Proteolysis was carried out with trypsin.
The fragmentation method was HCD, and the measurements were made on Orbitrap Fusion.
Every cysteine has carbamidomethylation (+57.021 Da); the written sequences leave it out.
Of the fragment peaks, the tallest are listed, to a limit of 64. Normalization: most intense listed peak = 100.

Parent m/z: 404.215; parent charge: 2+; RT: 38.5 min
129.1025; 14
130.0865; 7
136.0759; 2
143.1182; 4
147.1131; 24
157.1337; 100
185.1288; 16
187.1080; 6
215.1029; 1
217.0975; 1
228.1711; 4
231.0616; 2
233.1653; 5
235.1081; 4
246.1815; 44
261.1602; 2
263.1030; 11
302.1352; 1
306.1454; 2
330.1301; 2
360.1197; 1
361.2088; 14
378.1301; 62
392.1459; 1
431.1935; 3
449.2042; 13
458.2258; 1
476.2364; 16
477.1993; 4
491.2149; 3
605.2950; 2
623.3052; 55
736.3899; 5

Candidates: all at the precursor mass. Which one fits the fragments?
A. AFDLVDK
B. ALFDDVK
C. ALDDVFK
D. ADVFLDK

ALFDDVK, candidate B. How many b and y ions match? 3 for A, 7 for B, 4 for C and 2 for D.

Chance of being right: 99%
Ions assigned: 157.1337 [a(2)], 378.1301 [internal-FDD], 623.3052 [y(5)], 246.1815 [y(2)], 147.1131 [y(1)], 185.1288 [b(2)], 476.2364 [y(4)], 361.2088 [y(3)], 129.1025 [y(1)-18], 263.1030 [internal-FD], 130.0865 [y(1)-17], 187.1080 [internal-DV-28], 233.1653 [internal-LF-28], 736.3899 [y(6)], 228.1711 [y(2)-18], 477.1993 [internal-FDDV], 235.1081 [internal-FD-28], 491.2149 [internal-LFDD], 261.1602 [internal-LF], 231.0616 [internal-DD], 605.2950 [y(5)-18], 330.1301 [internal-DDV], 458.2258 [y(4)-18], 215.1029 [internal-DV]